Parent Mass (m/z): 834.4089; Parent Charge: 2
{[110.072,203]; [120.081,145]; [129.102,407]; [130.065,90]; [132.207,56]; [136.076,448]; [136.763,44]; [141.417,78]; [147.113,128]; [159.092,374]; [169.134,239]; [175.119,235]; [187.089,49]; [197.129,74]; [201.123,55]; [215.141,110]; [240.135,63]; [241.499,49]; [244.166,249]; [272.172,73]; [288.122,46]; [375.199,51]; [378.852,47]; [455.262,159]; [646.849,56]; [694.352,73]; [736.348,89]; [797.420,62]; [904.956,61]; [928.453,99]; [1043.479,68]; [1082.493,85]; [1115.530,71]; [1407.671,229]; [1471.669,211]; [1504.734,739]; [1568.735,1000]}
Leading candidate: VPPM(+15.99)LADSFPTSFSR (0.90)
Theoretical neutral mass: 1666.8025 Da
Precursor error: +0.5 ppm
Matched intensity: 44%
Bonds covered: 6 of 14
Protein: C2H2-type domain-containing protein (Tb10.70.5020, Q38BY1)
Position in protein: 86-100
Organism: Trypanosoma brucei
Precursor neutral mass: 1666.803 Da
Peaks accounted for: {"Imm-F": 120.081, "a2": 169.134, "y1": 175.119, "b2": 197.129, "y6": 694.352, "y13++": 736.348, "y8": 928.453, "y9": 1043.479, "y14-CH4SO": 1504.734, "y14": 1568.735}

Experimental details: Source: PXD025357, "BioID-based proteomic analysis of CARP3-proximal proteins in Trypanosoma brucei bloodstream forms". The specimen is from Trypanosoma brucei. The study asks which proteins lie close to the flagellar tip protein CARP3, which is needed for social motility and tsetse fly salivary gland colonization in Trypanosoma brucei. Experimental condition: material: cells; time: bloodstream form. Proteins were subjected to digestion with trypsin. What were the spectra measured on? Q Exactive. Peaks come from MaxQuant's processed lists, in which most multiply charged fragments are given as 1+.